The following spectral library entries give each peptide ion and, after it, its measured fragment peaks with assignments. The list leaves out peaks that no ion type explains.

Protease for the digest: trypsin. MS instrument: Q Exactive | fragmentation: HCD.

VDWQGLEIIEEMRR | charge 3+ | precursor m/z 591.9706
187.1080  16 [a_2], 199.1806  11 [int II-CO], 215.1029  13 [b_2], 215.1403  14 [int LE-CO], 227.1748  6 [int II], 243.1336  22 [int LE],
274.1192  21 [int DW-CO], 300.1559  23 [int GLE], 302.1149  11 [int DW], 315.1474  12 [int WQ], 352.1615  7 [y_5-NH3++], 413.2416  5 [int GLEI],
445.2350  5 [y_3-NH3], 462.2599  7 [y_3], 473.7614  20 [y_7++], 538.2838  15 [y_8++], 594.8236  11 [y_9++], 623.3359  100 [y_10++],
678.3564  16 [y_11-H2O++], 678.8535  80 [y_11-NH3++], 687.3633  30 [y_11++], 703.3210  28 [y_5-NH3], 720.3432  6 [y_5], 780.4048  52 [y_12++],
816.4058  38 [y_6-NH3], 833.4332  7 [y_6], 837.9200  24 [y_13++], 929.4820  20 [y_7-NH3], 946.5171  6 [y_7], 1058.5310  14 [y_8-NH3],
1228.6382  11 [y_10-NH3]
Assignment confidence: near certain, 99%

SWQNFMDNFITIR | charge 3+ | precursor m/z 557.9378
246.1244  29 [a_2], 271.1768  8 [y_2-NH3], 274.1190  26 [b_2], 288.2047  10 [y_2], 389.2521  100 [y_3], 390.1769  8 [int QNF],
502.3365  76 [y_4], 516.2246  8 [b_4], 649.4060  8 [y_5], 663.2861  8 [b_5], 763.4439  24 [y_6], 861.4506  10 [y_7-NH3],
878.4720  24 [y_7]
Assignment confidence: near certain, 99%

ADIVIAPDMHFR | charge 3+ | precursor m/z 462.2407
185.0925  8 [int PD-CO], 185.1289  10 [int IA], 185.1650  72 [int IV-CO], 187.0714  17 [b_2], 201.1236  19 [int DI-CO], 213.0872  30 [int PD],
213.1600  34 [int IV], 229.1189  11 [int DI], 230.1275  8 [y_3++], 269.1088  17 [int MH], 285.1343  9 [int HF], 300.1564  23 [b_3],
305.1625  4 [y_2-NH3], 322.1881  28 [y_2], 344.1277  3 [int PDM], 353.1623  9 [y_5++], 384.1330  5 [int DMH], 392.6814  8 [y_6-H2O++],
401.6877  81 [y_6++], 416.1755  4 [int MHF], 437.2058  8 [y_7++], 442.2196  10 [y_3-NH3], 459.2482  28 [y_3], 481.1844  9 [int PDMH],
573.2602  5 [y_4-NH3], 590.2878  100 [y_4], 628.2603  4 [int PDMHF], 688.2931  8 [y_5-NH3], 705.3160  72 [y_5], 785.3391  3 [y_6-NH3],
802.3676  81 [y_6], 873.4067  50 [y_7], 986.4919  10 [y_8]
Assignment confidence: near certain, 99%